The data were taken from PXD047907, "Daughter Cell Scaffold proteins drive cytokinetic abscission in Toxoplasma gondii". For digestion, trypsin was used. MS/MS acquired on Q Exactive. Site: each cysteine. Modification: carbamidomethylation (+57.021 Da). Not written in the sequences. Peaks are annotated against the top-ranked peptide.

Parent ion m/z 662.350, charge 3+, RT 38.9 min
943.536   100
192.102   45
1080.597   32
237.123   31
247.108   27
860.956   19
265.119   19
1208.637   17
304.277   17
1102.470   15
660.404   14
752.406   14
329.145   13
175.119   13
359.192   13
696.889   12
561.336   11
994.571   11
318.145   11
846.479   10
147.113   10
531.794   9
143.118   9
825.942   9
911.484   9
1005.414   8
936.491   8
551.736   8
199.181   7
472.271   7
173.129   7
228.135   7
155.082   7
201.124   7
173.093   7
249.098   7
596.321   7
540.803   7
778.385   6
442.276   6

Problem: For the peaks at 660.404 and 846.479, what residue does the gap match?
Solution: Between the peaks lies a gap of 186.075, matching tryptophan (W), for which the residue mass is 186.079.

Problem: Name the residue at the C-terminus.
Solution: Residue: arginine (R).

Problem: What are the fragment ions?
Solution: 175.119 (y1 +R), 561.336 (y5), 660.404 (y6 +V), 846.479 (y7 +W), 943.536 (y8 +P), 472.271 (y8^2+), 1080.597 (y9 +H), 540.803 (y9^2+), 696.889 (y12^2+ +ALQ), 860.956 (y15^2+ +AEQ), 911.484 (y16^2+ +T), 265.119 (b2 +YT), 442.276 (y4-H2O), 531.794 (y9-H2O^2+), 596.321 (y10-NH3^2+), 752.406 (y13-NH3^2+), 247.108 (b2-H2O), 318.145 (b3-H2O), 237.123 (a2), 155.082 (TA-H2O internal), 173.093 (TA internal), 173.129 (VT-CO internal), 201.124 (VT internal), 329.145 (AEQ internal)

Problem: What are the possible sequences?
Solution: YTAEQALQHPWVTTLAR
Match confidence: 99%

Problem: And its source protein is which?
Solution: Calcium-dependent protein kinase 1 (TGGT1_206590, S7W2U0), residues 519 to 535.

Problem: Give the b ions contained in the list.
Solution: b2.